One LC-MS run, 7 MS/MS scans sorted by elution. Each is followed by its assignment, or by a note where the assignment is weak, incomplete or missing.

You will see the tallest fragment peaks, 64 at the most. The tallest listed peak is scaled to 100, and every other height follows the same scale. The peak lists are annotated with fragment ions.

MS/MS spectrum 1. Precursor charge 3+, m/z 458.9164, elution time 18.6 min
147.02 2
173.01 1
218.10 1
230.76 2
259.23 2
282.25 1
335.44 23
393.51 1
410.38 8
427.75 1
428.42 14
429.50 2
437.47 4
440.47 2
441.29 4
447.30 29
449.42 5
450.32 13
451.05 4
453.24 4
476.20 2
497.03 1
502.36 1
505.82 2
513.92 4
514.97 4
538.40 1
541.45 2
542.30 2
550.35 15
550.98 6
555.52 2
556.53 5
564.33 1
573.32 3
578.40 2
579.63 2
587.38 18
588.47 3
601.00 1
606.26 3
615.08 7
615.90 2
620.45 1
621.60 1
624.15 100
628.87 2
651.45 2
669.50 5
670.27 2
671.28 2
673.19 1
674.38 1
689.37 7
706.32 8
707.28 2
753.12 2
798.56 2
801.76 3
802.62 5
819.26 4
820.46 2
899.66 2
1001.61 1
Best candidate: none found

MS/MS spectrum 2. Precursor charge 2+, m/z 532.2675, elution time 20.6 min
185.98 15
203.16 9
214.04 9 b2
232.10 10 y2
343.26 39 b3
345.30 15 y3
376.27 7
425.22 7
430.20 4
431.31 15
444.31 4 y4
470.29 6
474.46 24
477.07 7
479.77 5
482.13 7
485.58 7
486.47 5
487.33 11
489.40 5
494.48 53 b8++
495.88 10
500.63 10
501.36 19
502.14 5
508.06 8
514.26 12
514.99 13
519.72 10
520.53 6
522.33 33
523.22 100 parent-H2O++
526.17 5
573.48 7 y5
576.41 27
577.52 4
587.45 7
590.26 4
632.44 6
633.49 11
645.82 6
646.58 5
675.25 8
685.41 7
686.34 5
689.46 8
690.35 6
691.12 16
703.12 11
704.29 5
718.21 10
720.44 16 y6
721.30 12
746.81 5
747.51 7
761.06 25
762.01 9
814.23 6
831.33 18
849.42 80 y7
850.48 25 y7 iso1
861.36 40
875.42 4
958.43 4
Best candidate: NVEM(+15.99)EVIRG isolated at M+1 0.90
Bonds covered: 7 of 8

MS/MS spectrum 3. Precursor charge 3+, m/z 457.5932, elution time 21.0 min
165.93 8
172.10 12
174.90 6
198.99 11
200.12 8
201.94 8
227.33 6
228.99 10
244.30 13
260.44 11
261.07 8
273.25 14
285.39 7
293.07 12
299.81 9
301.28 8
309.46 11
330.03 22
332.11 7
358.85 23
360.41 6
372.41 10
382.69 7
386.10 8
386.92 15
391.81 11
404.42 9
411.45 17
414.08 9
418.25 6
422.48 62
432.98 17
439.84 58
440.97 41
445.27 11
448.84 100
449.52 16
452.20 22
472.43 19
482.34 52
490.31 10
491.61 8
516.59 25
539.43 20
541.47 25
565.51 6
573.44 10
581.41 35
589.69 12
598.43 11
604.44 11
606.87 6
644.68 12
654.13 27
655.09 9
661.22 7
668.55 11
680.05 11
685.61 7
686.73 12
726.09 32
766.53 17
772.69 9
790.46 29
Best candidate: no reliable match

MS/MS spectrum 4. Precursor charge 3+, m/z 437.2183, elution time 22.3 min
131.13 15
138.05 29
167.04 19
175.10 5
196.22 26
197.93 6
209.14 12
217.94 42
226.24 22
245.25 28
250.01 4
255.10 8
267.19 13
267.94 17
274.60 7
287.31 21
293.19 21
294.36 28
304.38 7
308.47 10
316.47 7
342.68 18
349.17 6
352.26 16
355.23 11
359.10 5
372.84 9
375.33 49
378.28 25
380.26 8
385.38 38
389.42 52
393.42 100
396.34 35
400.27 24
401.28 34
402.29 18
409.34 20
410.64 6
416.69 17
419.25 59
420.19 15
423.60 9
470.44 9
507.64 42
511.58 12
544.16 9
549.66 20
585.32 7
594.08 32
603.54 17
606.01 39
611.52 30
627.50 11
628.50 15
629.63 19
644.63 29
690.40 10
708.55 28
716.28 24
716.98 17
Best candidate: no confident match

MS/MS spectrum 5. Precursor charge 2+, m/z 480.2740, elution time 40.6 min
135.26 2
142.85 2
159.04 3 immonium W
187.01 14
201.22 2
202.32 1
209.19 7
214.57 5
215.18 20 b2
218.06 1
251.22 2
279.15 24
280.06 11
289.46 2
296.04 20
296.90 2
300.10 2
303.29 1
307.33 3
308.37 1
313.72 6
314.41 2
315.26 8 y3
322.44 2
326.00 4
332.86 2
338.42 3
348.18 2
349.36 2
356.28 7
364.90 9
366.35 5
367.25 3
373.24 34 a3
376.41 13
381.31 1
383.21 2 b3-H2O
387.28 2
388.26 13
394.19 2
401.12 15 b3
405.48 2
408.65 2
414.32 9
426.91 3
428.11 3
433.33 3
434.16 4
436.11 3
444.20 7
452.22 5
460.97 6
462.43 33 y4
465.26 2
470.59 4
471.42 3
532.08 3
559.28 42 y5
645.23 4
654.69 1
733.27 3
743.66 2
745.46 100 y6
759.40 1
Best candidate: TLWPFPAK 0.85
Bonds covered: 4 of 7; Protein: NADH-dependent phenylglyoxylate dehydrogenase subunit alpha (padG_2, A0A136WE16)

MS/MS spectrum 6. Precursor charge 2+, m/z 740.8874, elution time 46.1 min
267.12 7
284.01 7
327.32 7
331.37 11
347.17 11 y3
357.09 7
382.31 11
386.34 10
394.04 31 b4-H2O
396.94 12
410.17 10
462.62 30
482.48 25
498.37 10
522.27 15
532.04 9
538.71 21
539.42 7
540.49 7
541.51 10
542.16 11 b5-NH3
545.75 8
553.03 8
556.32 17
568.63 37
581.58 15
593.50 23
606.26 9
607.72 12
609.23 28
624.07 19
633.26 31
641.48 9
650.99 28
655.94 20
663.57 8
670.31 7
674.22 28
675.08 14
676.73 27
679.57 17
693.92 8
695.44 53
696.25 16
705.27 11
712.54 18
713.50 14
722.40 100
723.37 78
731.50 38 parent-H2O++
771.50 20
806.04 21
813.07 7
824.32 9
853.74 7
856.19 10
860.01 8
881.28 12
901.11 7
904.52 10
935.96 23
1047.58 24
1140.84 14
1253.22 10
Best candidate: NILAFPEFSDISK 0.50

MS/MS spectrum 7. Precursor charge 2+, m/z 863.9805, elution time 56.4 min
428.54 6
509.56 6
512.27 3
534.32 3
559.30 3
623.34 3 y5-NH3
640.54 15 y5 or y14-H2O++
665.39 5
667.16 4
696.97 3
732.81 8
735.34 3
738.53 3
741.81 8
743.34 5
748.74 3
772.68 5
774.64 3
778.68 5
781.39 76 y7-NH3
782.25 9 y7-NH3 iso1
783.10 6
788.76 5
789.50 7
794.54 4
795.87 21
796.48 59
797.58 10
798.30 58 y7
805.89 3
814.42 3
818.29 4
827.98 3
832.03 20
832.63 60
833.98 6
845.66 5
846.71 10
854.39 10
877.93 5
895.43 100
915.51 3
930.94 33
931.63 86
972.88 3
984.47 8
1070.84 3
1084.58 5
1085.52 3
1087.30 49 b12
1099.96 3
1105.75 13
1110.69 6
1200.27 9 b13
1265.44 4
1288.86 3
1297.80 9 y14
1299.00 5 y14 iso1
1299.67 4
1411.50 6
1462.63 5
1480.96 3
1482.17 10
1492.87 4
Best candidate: LC(+57.02)RGAGGSGLTGIRPVR 0.40

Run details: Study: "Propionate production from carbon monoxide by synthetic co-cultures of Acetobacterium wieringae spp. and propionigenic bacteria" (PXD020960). The study covers Acetobacterium wieringae and Anaerotignum neopropionicum DSM 3847. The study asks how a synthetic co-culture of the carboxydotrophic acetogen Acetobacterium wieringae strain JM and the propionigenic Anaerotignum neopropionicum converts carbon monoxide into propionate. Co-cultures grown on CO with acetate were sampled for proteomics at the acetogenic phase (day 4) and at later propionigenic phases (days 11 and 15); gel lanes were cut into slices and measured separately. The sample: strain: Acetobacterium wieringae strain JM + Anaerotignum neopropionicum DSM 3847; material: cell pellet; treatment: carbon monoxide with 20 mM acetate; medium: basal medium with 1 mM formate, 0.1 g/L yeast extract, 20 mM acetate, CO/N2/CO2 (50:30:20) headspace; time: day 15; extract: SDS lysate, in-gel trypsin digest; fraction: gel slice 2. The protease here was trypsin. Instrument: LTQ Orbitrap (fragmentation by CID). Expect fragment mass errors of up to 0.5 m/z.